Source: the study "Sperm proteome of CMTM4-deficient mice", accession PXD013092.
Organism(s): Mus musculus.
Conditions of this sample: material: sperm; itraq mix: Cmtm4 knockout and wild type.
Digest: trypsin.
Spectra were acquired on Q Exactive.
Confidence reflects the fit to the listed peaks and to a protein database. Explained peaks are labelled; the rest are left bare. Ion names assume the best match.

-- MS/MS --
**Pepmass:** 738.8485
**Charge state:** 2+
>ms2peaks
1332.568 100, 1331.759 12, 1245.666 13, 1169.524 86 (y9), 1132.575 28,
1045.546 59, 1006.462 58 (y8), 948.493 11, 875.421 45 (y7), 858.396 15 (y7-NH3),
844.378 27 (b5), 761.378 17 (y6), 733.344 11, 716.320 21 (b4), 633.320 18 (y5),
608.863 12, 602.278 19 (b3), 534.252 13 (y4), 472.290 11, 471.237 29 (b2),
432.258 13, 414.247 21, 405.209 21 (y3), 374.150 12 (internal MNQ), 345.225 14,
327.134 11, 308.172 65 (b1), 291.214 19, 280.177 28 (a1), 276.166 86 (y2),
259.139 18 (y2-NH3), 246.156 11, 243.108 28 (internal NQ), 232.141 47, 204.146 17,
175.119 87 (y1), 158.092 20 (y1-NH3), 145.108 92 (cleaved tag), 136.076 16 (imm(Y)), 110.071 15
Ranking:
1. [iTRAQ4plex]-YYMNQVEETR - 0.99
Modified residues: an iTRAQ 4-plex tag on the N-terminus | Calculated monoisotopic mass: 1475.6837 Da | Mass error: -0.8 ppm | Bonds covered: 9 of 9 | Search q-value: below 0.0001 | Source protein: Thimet oligopeptidase (Thop1, Q8C1A5) | Observed mass: 1475.682 Da